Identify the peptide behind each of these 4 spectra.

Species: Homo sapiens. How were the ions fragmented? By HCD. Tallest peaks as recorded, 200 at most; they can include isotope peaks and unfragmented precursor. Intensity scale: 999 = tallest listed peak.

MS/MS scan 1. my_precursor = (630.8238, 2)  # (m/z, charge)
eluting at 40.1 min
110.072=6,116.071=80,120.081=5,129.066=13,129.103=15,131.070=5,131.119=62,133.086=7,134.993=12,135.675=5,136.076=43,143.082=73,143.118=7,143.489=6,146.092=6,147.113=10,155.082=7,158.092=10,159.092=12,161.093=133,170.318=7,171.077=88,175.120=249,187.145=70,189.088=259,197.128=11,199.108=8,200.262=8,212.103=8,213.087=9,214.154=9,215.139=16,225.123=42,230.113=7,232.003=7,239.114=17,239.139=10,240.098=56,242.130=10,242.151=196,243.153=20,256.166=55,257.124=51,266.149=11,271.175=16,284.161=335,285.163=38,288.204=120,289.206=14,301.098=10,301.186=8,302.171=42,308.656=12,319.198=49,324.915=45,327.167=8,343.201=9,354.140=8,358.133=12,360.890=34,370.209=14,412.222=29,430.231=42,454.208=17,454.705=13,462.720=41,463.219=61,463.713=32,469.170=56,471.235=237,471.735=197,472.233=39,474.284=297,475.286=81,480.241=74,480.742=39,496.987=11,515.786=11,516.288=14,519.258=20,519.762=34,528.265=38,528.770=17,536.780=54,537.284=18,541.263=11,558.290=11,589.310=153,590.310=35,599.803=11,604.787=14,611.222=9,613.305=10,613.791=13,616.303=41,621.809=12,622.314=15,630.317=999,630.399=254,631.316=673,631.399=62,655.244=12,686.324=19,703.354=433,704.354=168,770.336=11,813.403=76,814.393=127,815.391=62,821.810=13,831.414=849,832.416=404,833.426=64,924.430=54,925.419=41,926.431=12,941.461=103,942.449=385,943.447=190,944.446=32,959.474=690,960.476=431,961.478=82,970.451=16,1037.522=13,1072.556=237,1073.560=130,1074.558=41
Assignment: STIQQNDWLR, 0.99
Share of listed intensity explained: 69%
Protein's organism: Homo sapiens
What each peak is:
* 158.092 = y1-NH3
* 159.092 = immonium W
* 161.093 = a2
* 171.077 = b2-H2O
* 175.120 = y1
* 187.145 = internal TI-CO
* 189.088 = b2
* 197.128 = internal TI-H2O
* 214.154 = internal IQ-CO
* 215.139 = internal TI
* 242.151 = internal IQ
* 243.153 = internal IQ isotope
* 257.124 = internal QQ
* 271.175 = y2-NH3
* 284.161 = b3-H2O
* 285.163 = b3-H2O isotope
* 288.204 = y2
* 289.206 = y2 isotope
* 302.171 = b3
* 343.201 = internal TIQ
* 370.209 = internal IQQ
* 412.222 = b4-H2O
* 430.231 = b4
* 471.235 = y7-H2O 2+
* 471.735 = y7-H2O 2+ isotope
* 472.233 = y7-H2O 2+ 2nd isotope
* 474.284 = y3
* 475.286 = y3 isotope
* 480.241 = y7 2+
* 480.742 = y7 2+ isotope
* 528.265 = y8-NH3 2+
* 528.770 = y8-NH3 2+ isotope
* 536.780 = y8 2+
* 537.284 = y8 2+ isotope
* 541.263 = b5-NH3
* 558.290 = b5
* 589.310 = y4
* 590.310 = y4 isotope
* 622.314 = prec-NH3 2+
* 686.324 = y5-NH3
* 703.354 = y5
* 704.354 = y5 isotope
* 770.336 = b7-NH3
* 813.403 = y6-H2O
* 814.393 = y6-NH3
* 815.391 = y6-NH3 isotope
* 831.414 = y6
* 832.416 = y6 isotope
* 833.426 = y6 2nd isotope
* 941.461 = y7-H2O
* 942.449 = y7-NH3
* 943.447 = y7-NH3 isotope
* 944.446 = y7-NH3 2nd isotope
* 959.474 = y7
* 960.476 = y7 isotope
* 961.478 = y7 2nd isotope
* 1072.556 = y8
* 1073.560 = y8 isotope
* 1074.558 = y8 2nd isotope

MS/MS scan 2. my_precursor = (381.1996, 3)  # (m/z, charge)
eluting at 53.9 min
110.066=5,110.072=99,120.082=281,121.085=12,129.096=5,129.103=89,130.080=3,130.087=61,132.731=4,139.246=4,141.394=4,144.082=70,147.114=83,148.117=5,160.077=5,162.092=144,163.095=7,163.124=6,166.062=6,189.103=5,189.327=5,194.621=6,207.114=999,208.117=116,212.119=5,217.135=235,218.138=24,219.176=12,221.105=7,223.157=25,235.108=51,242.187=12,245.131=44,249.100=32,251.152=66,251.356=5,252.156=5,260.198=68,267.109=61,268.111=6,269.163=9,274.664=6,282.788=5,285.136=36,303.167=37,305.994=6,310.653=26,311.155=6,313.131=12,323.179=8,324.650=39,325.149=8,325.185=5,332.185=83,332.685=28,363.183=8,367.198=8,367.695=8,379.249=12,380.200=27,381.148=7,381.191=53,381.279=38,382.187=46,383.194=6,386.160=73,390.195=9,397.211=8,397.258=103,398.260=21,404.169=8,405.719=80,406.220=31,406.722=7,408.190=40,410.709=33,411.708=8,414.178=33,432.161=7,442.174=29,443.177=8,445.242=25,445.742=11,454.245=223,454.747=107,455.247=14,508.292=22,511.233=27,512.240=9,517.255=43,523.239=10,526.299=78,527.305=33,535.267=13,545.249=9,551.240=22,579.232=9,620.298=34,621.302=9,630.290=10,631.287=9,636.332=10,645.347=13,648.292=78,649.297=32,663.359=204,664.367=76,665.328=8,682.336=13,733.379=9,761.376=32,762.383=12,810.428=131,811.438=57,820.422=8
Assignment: SFPFHEHLK, 0.99
Share of listed intensity explained: 83%
Protein's organism: Homo sapiens
What each peak is:
* 110.072 = immonium H
* 120.082 = immonium F
* 121.085 = immonium F isotope
* 129.103 = y1-H2O
* 130.087 = y1-NH3
* 147.114 = y1
* 148.117 = y1 isotope
* 207.114 = a2
* 208.117 = a2 isotope
* 217.135 = internal FP-CO
* 218.138 = internal FP-CO isotope
* 223.157 = internal HL-CO
* 235.108 = b2
* 242.187 = y2-H2O
* 245.131 = internal FP
* 249.100 = internal HE-H2O
* 251.152 = internal HL
* 252.156 = internal HL isotope
* 260.198 = y2
* 267.109 = internal HE
* 268.111 = internal HE isotope
* 285.136 = internal FH
* 303.167 = y7 3+
* 323.179 = y5-H2O 2+
* 332.185 = y5 2+
* 332.685 = y5 2+ isotope
* 379.249 = y3-H2O
* 382.187 = internal PFH
* 383.194 = internal PFH isotope
* 386.160 = internal HEH-H2O
* 397.258 = y3
* 398.260 = y3 isotope
* 404.169 = internal HEH
* 405.719 = y6 2+
* 406.220 = y6 2+ isotope
* 406.722 = y6 2+ 2nd isotope
* 414.178 = internal FHE
* 445.242 = y7-H2O 2+
* 445.742 = y7-H2O 2+ isotope
* 454.245 = y7 2+
* 454.747 = y7 2+ isotope
* 455.247 = y7 2+ 2nd isotope
* 508.292 = y4-H2O
* 511.233 = internal PFHE
* 512.240 = internal PFHE isotope
* 517.255 = internal HEHL
* 526.299 = y4
* 527.305 = y4 isotope
* 551.240 = internal FHEH
* 645.347 = y5-H2O
* 648.292 = internal PFHEH
* 649.297 = internal PFHEH isotope
* 663.359 = y5
* 664.367 = y5 isotope
* 761.376 = internal PFHEHL
* 762.383 = internal PFHEHL isotope
* 810.428 = y6
* 811.438 = y6 isotope

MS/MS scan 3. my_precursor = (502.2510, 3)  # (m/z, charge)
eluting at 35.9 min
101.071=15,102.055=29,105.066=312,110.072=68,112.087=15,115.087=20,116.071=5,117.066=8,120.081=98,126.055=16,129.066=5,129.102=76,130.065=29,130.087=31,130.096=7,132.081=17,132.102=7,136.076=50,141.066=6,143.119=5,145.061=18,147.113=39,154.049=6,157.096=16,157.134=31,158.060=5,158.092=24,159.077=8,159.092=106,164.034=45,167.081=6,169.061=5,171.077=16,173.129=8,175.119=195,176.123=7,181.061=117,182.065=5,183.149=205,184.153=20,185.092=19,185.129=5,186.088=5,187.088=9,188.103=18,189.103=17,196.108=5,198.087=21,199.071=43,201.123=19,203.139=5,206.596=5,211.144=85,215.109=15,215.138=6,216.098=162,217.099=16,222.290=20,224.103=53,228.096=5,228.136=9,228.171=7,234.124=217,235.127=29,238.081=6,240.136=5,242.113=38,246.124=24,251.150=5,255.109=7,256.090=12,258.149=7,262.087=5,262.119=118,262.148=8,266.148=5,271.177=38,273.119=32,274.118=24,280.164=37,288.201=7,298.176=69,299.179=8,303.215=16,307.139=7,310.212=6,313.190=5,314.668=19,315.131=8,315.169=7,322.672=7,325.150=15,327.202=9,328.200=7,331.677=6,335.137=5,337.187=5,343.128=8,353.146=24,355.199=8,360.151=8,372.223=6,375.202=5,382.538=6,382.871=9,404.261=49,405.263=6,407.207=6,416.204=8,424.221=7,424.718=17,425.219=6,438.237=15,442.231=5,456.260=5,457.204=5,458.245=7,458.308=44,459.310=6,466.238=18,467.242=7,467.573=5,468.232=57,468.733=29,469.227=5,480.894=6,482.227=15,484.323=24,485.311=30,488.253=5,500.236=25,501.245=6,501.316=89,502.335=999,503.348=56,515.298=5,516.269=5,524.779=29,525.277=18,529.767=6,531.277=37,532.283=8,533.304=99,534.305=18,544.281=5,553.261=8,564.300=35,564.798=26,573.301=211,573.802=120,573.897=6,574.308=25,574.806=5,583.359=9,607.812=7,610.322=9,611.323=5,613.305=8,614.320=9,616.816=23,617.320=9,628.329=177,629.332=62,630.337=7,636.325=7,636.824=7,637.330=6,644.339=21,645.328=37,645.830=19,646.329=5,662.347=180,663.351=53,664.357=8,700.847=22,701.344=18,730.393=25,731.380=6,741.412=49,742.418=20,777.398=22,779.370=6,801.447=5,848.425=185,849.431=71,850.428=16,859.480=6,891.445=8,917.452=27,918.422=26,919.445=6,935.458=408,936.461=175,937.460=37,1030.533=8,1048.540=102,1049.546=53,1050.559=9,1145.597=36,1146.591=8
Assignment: SQGSPLSWEETKR, 0.99
Share of listed intensity explained: 51%
Protein's organism: Homo sapiens
What each peak is:
* 101.071 = immonium Q
* 102.055 = immonium E
* 112.087 = immonium R-NH3
* 117.066 = internal GS-CO
* 145.061 = internal GS
* 157.096 = internal SP-CO
* 158.092 = y1-NH3
* 159.092 = immonium W
* 167.081 = internal SP-H2O
* 173.129 = internal LS-CO
* 175.119 = y1
* 176.123 = y1 isotope
* 183.149 = internal PL-CO
* 184.153 = internal PL-CO isotope
* 185.092 = internal SP
* 186.088 = internal QG
* 188.103 = a2
* 198.087 = b2-H2O
* 199.071 = b2-NH3
* 201.123 = internal LS
* 211.144 = internal PL
* 216.098 = b2
* 217.099 = b2 isotope
* 224.103 = internal GSP-H2O
* 242.113 = internal GSP
* 246.124 = internal SW-CO
* 255.109 = b3-H2O
* 256.090 = b3-NH3
* 258.149 = y4-H2O 2+
* 273.119 = b3
* 274.118 = internal SW
* 280.164 = internal SPL-H2O
* 298.176 = internal SPL
* 299.179 = internal SPL isotope
* 303.215 = y2
* 322.672 = y5-H2O 2+
* 331.677 = y5 2+
* 343.128 = b4-NH3
* 355.199 = internal GSPL
* 360.151 = b4
* 404.261 = y3
* 405.263 = y3 isotope
* 416.204 = y6-NH3 2+
* 424.718 = y6 2+
* 425.219 = y6 2+ isotope
* 457.204 = b5
* 468.232 = y7 2+
* 468.733 = y7 2+ isotope
* 515.298 = y4-H2O
* 524.779 = y8 2+
* 525.277 = y8 2+ isotope
* 533.304 = y4
* 534.305 = y4 isotope
* 553.261 = b6-NH3
* 564.300 = y9-H2O 2+
* 564.798 = y9-H2O 2+ isotope
* 573.301 = y9 2+
* 573.802 = y9 2+ isotope
* 574.308 = y9 2+ 2nd isotope
* 574.806 = y9 2+ 3rd isotope
* 607.812 = y10-H2O 2+
* 616.816 = y10 2+
* 617.320 = y10 2+ isotope
* 636.325 = y11-H2O 2+
* 636.824 = y11-H2O 2+ isotope
* 637.330 = y11-H2O 2+ 2nd isotope
* 644.339 = y5-H2O
* 645.328 = y11 2+
* 645.830 = y11 2+ isotope
* 646.329 = y11 2+ 2nd isotope
* 662.347 = y5
* 663.351 = y5 isotope
* 664.357 = y5 2nd isotope
* 700.847 = y12-NH3 2+
* 701.344 = y12-NH3 2+ isotope
* 848.425 = y6
* 849.431 = y6 isotope
* 850.428 = y6 2nd isotope
* 917.452 = y7-H2O
* 935.458 = y7
* 936.461 = y7 isotope
* 937.460 = y7 2nd isotope
* 1030.533 = y8-H2O
* 1048.540 = y8
* 1049.546 = y8 isotope
* 1145.597 = y9
* 1146.591 = y9 isotope

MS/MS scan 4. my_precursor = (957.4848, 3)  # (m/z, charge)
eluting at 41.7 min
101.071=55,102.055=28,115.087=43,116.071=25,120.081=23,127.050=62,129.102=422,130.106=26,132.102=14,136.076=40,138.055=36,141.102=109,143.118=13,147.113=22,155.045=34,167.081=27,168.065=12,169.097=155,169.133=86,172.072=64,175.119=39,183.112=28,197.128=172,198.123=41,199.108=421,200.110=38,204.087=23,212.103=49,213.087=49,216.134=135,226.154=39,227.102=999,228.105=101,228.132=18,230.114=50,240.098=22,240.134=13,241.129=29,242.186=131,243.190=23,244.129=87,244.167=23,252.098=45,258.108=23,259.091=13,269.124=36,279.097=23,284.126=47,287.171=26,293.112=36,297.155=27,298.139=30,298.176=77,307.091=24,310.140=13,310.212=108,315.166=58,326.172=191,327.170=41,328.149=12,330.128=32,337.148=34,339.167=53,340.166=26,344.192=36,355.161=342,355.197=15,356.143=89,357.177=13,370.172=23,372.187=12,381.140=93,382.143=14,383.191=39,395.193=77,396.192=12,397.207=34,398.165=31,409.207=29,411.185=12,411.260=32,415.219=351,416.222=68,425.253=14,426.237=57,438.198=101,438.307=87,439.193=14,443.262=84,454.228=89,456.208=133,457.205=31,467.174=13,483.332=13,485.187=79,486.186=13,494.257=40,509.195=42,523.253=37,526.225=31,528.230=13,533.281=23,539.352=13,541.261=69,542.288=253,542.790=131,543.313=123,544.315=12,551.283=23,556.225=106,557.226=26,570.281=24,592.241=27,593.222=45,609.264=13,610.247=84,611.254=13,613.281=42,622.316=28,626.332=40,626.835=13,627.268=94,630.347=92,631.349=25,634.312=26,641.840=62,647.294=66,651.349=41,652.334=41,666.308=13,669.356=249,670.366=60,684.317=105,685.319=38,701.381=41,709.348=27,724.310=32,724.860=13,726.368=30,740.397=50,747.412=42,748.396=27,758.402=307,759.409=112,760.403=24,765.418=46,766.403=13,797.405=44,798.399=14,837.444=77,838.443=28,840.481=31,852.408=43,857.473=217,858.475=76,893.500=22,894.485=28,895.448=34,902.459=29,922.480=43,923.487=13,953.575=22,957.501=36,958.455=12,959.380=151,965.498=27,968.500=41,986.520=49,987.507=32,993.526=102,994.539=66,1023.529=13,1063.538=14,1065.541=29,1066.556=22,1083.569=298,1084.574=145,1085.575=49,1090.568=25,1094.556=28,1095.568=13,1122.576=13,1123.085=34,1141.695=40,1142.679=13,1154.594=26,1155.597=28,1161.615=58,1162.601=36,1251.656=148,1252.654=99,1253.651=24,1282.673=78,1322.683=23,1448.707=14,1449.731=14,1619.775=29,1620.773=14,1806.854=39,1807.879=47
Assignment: GNPEQTPVLKPEEEAPAPEVGASKPEGI, 0.99
Share of listed intensity explained: 47%
Protein's organism: Homo sapiens
What each peak is:
* 101.071 = immonium Q
* 102.055 = immonium E
* 132.102 = y1
* 155.045 = b2-NH3
* 172.072 = b2
* 228.132 = internal VGA
* 240.134 = internal APA
* 241.129 = a3
* 252.098 = b3-NH3
* 269.124 = b3
* 284.126 = internal PEG
* 287.171 = internal ASK
* 298.139 = internal EAP
* 298.176 = internal TPV
* 310.212 = internal PVL
* 315.166 = internal VGAS
* 326.172 = internal PEV
* 330.128 = internal EEA
* 337.148 = internal PEQ-H2O
* 344.192 = internal GASK
* 355.161 = internal PEQ
* 355.197 = internal KPE
* 356.143 = internal PEE
* 357.177 = internal EVGA
* 370.172 = a4
* 381.140 = b4-NH3
* 382.143 = b4-NH3 isotope
* 383.191 = internal PEVG
* 395.193 = internal PAPE
* 396.192 = internal PAPE isotope
* 397.207 = y4-H2O
* 398.165 = b4
* 411.260 = internal TPVL
* 415.219 = y4
* 416.222 = y4 isotope
* 426.237 = internal QTPV
* 438.307 = internal PVLK
* 454.228 = internal PEVGA
* 456.208 = internal PEQT
* 485.187 = internal PEEE
* 486.186 = internal PEEE isotope
* 494.257 = internal PAPEV
* 509.195 = b5-NH3
* 526.225 = b5
* 533.281 = y11-H2O 2+
* 541.261 = internal PEVGAS
* 542.288 = y11 2+
* 542.790 = y11 2+ isotope
* 543.313 = y5
* 544.315 = y5 isotope
* 551.283 = internal PAPEVG
* 556.225 = internal PEEEA
* 557.226 = internal PEEEA isotope
* 609.264 = b6-H2O
* 610.247 = b6-NH3
* 611.254 = b6-NH3 isotope
* 626.332 = y13 2+
* 626.835 = y13 2+ isotope
* 627.268 = b6
* 630.347 = y6
* 631.349 = y6 isotope
* 701.381 = y7
* 726.368 = y15 2+
* 740.397 = y8-H2O
* 758.402 = y8
* 759.409 = y8 isotope
* 857.473 = y9
* 858.475 = y9 isotope
* 968.500 = y10-H2O
* 986.520 = y10
* 1083.569 = y11
* 1084.574 = y11 isotope
* 1085.575 = y11 2nd isotope
* 1154.594 = y12
* 1155.597 = y12 isotope
* 1161.615 = b11
* 1251.656 = y13
* 1252.654 = y13 isotope
* 1253.651 = y13 2nd isotope
* 1322.683 = y14
* 1619.775 = b15
* 1620.773 = b15 isotope
* 1806.854 = y18